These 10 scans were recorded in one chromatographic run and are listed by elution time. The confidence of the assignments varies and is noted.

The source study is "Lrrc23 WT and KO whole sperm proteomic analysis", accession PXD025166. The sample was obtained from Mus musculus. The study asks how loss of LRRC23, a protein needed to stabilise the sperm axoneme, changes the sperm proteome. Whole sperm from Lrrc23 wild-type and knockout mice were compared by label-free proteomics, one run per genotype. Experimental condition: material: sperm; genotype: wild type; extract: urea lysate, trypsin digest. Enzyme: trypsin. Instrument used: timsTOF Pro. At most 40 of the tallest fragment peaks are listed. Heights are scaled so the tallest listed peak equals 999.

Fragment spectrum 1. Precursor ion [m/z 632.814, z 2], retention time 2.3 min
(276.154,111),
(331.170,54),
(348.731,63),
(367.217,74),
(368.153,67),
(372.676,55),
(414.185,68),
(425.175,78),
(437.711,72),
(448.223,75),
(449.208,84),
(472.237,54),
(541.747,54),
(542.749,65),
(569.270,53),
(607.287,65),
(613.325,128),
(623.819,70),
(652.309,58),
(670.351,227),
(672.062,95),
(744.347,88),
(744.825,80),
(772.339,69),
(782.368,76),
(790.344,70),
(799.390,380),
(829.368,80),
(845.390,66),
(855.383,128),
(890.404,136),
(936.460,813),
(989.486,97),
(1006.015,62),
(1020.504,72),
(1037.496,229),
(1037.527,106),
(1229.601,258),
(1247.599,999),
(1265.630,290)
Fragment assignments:
m/z 276.154: y2 +EK
m/z 613.325: y5 +HTV
m/z 670.351: y6 +G
m/z 799.390: y7 +E
m/z 936.460: y8 +H
m/z 1037.496: y9 +T
m/z 652.309: b6
m/z 890.404: b8 +HT
m/z 989.486: b9 +V
m/z 782.368: y7-NH3
m/z 448.223: b4-H2O
m/z 449.208: b4-NH3
m/z 772.339: b7-NH3
m/z 623.819: precursor-H2O++
m/z 368.153: int THE
m/z 425.175: int THEG
Match: QVTHEGHTVEK 0.99
Elemental formula: C53H85N17O19; Share of listed intensity explained: 47%

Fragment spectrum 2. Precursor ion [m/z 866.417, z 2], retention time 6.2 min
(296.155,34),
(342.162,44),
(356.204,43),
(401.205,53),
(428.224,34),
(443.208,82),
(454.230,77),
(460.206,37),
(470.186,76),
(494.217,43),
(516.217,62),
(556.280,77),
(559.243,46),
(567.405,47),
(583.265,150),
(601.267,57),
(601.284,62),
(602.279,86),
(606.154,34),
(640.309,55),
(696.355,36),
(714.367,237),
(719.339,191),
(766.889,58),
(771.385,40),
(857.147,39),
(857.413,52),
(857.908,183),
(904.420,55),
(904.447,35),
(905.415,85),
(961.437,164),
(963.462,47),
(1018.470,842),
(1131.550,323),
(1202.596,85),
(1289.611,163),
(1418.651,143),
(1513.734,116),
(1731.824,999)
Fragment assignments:
m/z 428.224: y3 +H[+57.0215]SK
m/z 556.280: y4 +Q
m/z 719.339: y5 +Y
m/z 904.420: y7 +NA
m/z 961.437: y8 +G
m/z 1018.470: y9 +G
m/z 1131.550: y10 +I
m/z 1202.596: y11 +A
m/z 1289.611: y12 +S
m/z 1418.651: y13 +E
m/z 443.208: b4
m/z 601.284: b6 +SA
m/z 714.367: b7 +I
m/z 771.385: b8 +G
m/z 1513.734: y14-H2O
m/z 296.155: b3-H2O
m/z 583.265: b6-H2O
m/z 696.355: b7-H2O
m/z 857.413: precursor-H2O++
m/z 857.908: precursor-NH3++
m/z 1731.824: precursor
Match: EAIESAIGGNAYQH[+57.0215]SK 0.70 / something unlisted 0.30

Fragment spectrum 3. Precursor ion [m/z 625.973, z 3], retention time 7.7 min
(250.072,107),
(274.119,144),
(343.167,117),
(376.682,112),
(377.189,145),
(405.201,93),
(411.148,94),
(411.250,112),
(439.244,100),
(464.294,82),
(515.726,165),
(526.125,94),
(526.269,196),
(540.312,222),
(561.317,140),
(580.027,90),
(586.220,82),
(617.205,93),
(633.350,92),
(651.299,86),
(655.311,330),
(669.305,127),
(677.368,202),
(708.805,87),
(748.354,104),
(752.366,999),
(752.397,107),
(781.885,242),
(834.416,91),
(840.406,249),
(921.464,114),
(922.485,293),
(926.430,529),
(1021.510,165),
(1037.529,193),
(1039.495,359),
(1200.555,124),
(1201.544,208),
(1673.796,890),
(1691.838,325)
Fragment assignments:
m/z 411.250: y3 +VHR
m/z 526.269: y4 +D
m/z 655.311: y5 +E
m/z 752.366: y6 +P
m/z 376.682: y6++
m/z 926.430: y8 +SS
m/z 781.885: y13++
m/z 540.312: b5
m/z 677.368: b6 +H
m/z 1021.510: y9-H2O
m/z 1673.796: y14-NH3
m/z 274.119: int C[+57.0215]L
Match: [+57.0215]-GAQLLHC[+57.0215]LSSPEDVHR 0.70 / something unlisted 0.30

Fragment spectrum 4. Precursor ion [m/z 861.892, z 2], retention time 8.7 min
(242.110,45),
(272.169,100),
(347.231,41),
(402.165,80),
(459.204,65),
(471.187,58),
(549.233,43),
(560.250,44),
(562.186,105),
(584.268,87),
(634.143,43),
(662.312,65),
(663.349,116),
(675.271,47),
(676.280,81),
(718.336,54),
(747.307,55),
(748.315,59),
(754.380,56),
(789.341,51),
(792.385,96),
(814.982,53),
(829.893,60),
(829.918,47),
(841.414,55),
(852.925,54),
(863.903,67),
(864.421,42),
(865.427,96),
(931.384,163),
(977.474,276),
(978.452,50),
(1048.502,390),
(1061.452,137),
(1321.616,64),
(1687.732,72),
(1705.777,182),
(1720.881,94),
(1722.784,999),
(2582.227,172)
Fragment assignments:
m/z 272.169: y2 +PR
m/z 663.349: y5 +YID
m/z 792.385: y6 +E
m/z 977.474: y8 +NA
m/z 1048.502: y9 +A
m/z 1321.616: y11 +C[+57.0215]I
m/z 718.336: y12++ +N
m/z 402.165: b3 +[+57.0215]-TEN
m/z 562.186: b4 +C[+57.0215]
m/z 675.271: b5 +I
m/z 931.384: b8 +ANA
Match: [+57.0215]-TENC[+57.0215]IANAEYIDPR 0.65 / TE[+57.0215]NC[+57.0215]IANAEYIDPR 0.10 / something unlisted 0.25
Localization is not certain.

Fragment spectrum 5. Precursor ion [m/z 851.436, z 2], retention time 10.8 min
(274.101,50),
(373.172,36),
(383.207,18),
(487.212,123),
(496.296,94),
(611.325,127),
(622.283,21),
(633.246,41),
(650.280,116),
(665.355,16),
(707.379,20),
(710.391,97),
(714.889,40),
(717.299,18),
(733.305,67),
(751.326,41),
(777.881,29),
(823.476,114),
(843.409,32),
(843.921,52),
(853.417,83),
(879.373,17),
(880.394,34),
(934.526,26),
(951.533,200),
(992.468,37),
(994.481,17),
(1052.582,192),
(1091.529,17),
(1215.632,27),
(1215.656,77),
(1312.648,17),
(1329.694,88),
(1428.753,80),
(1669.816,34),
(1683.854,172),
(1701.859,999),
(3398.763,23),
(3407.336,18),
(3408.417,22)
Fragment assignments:
m/z 496.296: y4
m/z 611.325: y5 +D
m/z 710.391: y6 +V
m/z 823.476: y7 +L
m/z 951.533: y8 +Q
m/z 1052.582: y9 +T
m/z 1215.656: y10 +Y
m/z 1329.694: y11 +N
m/z 665.355: y11++
m/z 1428.753: y12 +V
m/z 714.889: y12++
m/z 274.101: b2 +[+57.0215]-TD
m/z 373.172: b3 +V
m/z 487.212: b4 +N
m/z 650.280: b5 +Y
m/z 751.326: b6 +T
m/z 879.373: b7 +Q
m/z 992.468: b8 +L
m/z 1091.529: b9 +V
m/z 934.526: y8-NH3
m/z 1312.648: y11-NH3
m/z 633.246: b5-NH3
m/z 733.305: b6-H2O
m/z 622.283: a5
m/z 1701.859: precursor
Match: [+57.0215]-TDVNYTQLVDLHAR 0.65 / TD[+57.0215]VNYTQLVDLHAR 0.05 / something unlisted 0.30
Localization is not certain.

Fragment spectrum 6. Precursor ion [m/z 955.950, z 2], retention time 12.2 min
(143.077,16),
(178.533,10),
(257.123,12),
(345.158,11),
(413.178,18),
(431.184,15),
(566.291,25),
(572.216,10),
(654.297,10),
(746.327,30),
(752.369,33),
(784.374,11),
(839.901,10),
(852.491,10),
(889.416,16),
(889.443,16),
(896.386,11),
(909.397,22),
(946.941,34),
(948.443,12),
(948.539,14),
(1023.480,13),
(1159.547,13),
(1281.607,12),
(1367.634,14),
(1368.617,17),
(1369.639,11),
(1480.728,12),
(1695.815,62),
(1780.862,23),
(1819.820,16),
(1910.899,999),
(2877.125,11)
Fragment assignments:
m/z 566.291: y4
m/z 752.369: y5 +W
m/z 889.443: y6 +H
m/z 1367.634: y10
m/z 1480.728: y11 +I
m/z 784.374: y12++ +S
m/z 1695.815: y13 +Q
m/z 431.184: b4
m/z 746.327: b7 +ISD
m/z 909.397: b8 +Y
m/z 1159.547: b10 +LH
m/z 839.901: y13-NH3++
m/z 413.178: b4-H2O
m/z 946.941: precursor-H2O++
m/z 1910.899: precursor
Match: [+57.0215]-ASQSISDYLHWYQQK 0.70 / something unlisted 0.30

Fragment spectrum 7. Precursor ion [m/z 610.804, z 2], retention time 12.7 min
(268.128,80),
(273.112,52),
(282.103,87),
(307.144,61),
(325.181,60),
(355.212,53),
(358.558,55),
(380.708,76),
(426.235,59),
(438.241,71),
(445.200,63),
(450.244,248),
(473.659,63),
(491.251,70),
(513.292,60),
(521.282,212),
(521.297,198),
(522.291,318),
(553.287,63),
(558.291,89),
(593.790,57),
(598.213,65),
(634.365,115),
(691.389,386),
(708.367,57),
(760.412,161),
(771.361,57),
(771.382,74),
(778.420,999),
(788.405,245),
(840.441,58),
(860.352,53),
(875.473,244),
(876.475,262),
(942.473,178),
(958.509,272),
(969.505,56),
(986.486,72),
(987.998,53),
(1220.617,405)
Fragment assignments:
m/z 450.244: y4
m/z 521.282: y5 +A
m/z 634.365: y6 +I
m/z 691.389: y7 +G
m/z 778.420: y8 +S
m/z 875.473: y9 +P
m/z 438.241: y9++
m/z 958.509: y10 +T[-18.0106]
m/z 553.287: y11++ +F
m/z 771.361: b8
m/z 760.412: y8-H2O
m/z 380.708: y8-H2O++
m/z 268.128: int T[-18.0106]PS
m/z 426.235: int PSGIA
m/z 876.475: y9 isotope
Match: DFT[-18.0106]PSGIAGAFR 0.85 / something unlisted 0.15
Elemental formula: C56H81N15O16; Share of listed intensity explained: 56%; Protein: ATP synthase F(0) complex subunit f, mitochondrial (Atp5mf, P56135); Residues: 28-39

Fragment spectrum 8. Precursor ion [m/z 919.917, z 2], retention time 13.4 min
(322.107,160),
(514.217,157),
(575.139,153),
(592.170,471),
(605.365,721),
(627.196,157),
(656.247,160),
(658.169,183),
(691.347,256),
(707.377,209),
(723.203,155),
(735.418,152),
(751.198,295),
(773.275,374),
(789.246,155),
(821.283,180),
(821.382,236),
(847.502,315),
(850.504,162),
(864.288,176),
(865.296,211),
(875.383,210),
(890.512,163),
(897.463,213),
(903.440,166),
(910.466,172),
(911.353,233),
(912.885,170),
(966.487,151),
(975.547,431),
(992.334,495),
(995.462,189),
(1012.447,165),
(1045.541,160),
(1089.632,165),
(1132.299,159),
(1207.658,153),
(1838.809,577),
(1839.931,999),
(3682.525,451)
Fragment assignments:
m/z 605.365: y5
m/z 847.502: y7 +LE
m/z 975.547: y8 +Q
m/z 751.198: b5
m/z 864.288: b6 +I
m/z 992.334: b7 +Q
m/z 723.203: a5
Match: [+57.0215]-DC[+57.0215]EEC[+57.0215]IQLEPTFIK 0.15 / DC[+57.0215]EE[+57.0215]C[+57.0215]IQLEPTFIK 0.10 / DC[+57.0215]E[+57.0215]EC[+57.0215]IQLEPTFIK 0.05 / D[+57.0215]C[+57.0215]EEC[+57.0215]IQLEPTFIK 0.05 / something unlisted 0.65
Localization is not certain.

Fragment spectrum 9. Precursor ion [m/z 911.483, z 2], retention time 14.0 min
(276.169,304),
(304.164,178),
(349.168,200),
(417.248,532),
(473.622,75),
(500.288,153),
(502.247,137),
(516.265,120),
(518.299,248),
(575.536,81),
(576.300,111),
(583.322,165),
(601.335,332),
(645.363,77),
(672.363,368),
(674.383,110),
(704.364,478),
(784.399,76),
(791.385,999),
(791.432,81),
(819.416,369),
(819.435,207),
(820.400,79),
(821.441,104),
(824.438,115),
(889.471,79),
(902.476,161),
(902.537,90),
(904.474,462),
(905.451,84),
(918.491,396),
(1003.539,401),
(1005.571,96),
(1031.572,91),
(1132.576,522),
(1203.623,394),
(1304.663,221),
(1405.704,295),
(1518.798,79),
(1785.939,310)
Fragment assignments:
m/z 349.168: y3 +SDK
m/z 576.300: y5 +QV
m/z 704.364: y6 +Q
m/z 791.385: y7 +S
m/z 904.474: y8 +I
m/z 1003.539: y9 +V
m/z 1132.576: y10 +E
m/z 1203.623: y11 +A
m/z 1304.663: y12 +T
m/z 1405.704: y13 +T
m/z 1518.798: y14 +L
m/z 304.164: b2 +[+57.0215]-VF
m/z 417.248: b3 +L
m/z 518.299: b4 +T
m/z 819.416: b7 +TAE
m/z 918.491: b8 +V
m/z 1031.572: b9 +I
m/z 824.438: y15-H2O++
m/z 500.288: b4-H2O
m/z 601.335: b5-H2O
m/z 672.363: b6-H2O
m/z 276.169: a2
m/z 791.432: a7
m/z 902.476: precursor-H2O++
Match: [+57.0215]-VFLTTAEVISQQVSDK 0.75 / something unlisted 0.25

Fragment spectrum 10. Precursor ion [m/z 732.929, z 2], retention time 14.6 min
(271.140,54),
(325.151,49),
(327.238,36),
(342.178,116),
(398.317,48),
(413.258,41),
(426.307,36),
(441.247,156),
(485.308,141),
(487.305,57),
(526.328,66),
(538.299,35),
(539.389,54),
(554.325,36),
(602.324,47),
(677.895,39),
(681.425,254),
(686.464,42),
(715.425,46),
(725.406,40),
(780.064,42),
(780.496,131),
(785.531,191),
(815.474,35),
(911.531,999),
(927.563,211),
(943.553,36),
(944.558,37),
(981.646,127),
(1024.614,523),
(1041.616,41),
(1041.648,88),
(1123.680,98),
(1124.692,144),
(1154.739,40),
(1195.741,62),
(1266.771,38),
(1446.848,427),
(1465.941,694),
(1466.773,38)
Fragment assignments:
m/z 487.305: y4
m/z 602.324: y5 +D
m/z 911.531: y8 +PVL
m/z 1024.614: y9 +L
m/z 1123.680: y10 +V
m/z 271.140: b3 +QAA
m/z 342.178: b4 +A
m/z 441.247: b5 +V
m/z 554.325: b6 +L
m/z 325.151: b4-NH3
Match: QAAAVLPVLDLAQR 0.90
Elemental formula: C65H113N19O19; Share of listed intensity explained: 40%; Protein: NADH dehydrogenase [ubiquinone] flavoprotein 2, mitochondrial (Ndufv2, Q9D6J6); Residues: 74-87